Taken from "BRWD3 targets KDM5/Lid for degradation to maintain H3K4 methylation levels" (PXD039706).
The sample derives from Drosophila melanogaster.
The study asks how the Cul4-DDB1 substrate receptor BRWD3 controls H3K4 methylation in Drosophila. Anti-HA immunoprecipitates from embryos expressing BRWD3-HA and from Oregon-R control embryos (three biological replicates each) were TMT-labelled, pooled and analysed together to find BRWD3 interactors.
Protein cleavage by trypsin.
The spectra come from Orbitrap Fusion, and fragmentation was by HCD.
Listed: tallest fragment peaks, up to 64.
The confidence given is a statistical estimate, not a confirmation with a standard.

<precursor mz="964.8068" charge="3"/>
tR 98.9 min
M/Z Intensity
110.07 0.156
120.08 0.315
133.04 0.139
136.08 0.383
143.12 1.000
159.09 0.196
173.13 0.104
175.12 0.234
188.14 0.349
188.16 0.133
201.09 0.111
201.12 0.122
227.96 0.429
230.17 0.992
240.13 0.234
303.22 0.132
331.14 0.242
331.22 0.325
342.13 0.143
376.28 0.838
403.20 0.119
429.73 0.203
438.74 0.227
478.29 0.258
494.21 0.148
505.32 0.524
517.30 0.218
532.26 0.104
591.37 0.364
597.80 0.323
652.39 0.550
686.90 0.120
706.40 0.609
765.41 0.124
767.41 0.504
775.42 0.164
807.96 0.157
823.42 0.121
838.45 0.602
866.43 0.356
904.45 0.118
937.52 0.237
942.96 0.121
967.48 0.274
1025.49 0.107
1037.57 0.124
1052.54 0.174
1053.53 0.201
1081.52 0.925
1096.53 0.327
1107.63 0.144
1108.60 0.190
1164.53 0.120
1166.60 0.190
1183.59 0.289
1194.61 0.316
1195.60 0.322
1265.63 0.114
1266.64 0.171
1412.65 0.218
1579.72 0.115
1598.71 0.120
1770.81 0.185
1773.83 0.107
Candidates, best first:
  [TMT6plex]-FTIDC[Carbamidomethyl]TNIAEDSIMDVADFEK[TMT6plex] (99%)
Calculated monoisotopic mass: 2891.3975 Da
Precursor error: +0.4 ppm
Intensity explained: 53%
Backbone bonds with an ion: 15 of 20
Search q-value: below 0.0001
Protein: Large ribosomal subunit protein eL22 (RpL22, P50887)
Residues the ladder does not order: F1-T2, A9-I13
Ions assigned: 376.28 y1 | 505.32 y2 | 652.39 y3 | 767.41 y4 | 838.45 y5 | 937.52 y6 | 1052.54 y7 | 1183.59 y8 | 478.29 b2 | 591.37 b3 | 706.40 b4 | 866.43 b5 | 967.48 b6 | 1081.52 b7 | 1194.61 b8 | 1579.72 b12-NH3 | 1166.60 a8 | 173.13 int(SI-CO) | 201.09 int(AE) | 201.12 int(SI) | 120.08 Imm-F | 133.04 Imm-C(cam) | 230.17 intact tag | 1195.60 b8 M+1